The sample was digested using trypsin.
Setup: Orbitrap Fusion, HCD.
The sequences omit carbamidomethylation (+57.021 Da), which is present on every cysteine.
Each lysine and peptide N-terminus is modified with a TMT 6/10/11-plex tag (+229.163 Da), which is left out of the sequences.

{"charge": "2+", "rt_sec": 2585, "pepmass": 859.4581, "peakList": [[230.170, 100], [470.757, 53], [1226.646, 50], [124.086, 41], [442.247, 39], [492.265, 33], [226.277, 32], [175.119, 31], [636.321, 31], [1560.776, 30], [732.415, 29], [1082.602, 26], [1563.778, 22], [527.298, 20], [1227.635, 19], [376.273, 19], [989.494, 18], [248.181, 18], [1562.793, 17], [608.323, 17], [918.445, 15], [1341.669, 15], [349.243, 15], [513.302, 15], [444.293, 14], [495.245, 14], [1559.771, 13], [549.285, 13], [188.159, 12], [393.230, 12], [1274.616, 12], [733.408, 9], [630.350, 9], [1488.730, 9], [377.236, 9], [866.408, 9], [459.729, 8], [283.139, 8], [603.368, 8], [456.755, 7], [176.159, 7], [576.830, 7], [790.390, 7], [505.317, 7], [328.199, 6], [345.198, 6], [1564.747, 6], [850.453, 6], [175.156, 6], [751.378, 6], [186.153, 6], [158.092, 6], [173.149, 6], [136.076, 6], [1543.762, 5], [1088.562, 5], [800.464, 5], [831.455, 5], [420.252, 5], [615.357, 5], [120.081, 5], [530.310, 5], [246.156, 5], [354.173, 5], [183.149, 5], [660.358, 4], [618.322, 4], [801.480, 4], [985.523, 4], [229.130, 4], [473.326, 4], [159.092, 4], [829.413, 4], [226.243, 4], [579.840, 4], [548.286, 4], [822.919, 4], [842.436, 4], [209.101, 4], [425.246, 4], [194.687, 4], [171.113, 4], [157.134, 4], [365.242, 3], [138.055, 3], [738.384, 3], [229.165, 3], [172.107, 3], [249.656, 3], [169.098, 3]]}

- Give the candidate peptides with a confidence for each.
  FDGSPGQAVGEVVAR, 99%

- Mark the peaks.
  120.081: F immonium
158.092: y1-NH3
175.119: y1
229.130: y2-NH3
230.170: whole tag
246.156: y2
283.139: int PGQ
328.199: y3-NH3
349.243: a1
354.173: int PGQA
377.236: b1
444.293: y4
492.265: b2
549.285: b3
608.323: a4
630.350: y6
636.321: b4
790.390: b6
800.464: y8
850.453: prec-H2O(2+)
918.445: b7
985.523: y10
989.494: b8
1082.602: y11
1088.562: b9
1226.646: y13
1274.616: b11
1341.669: y14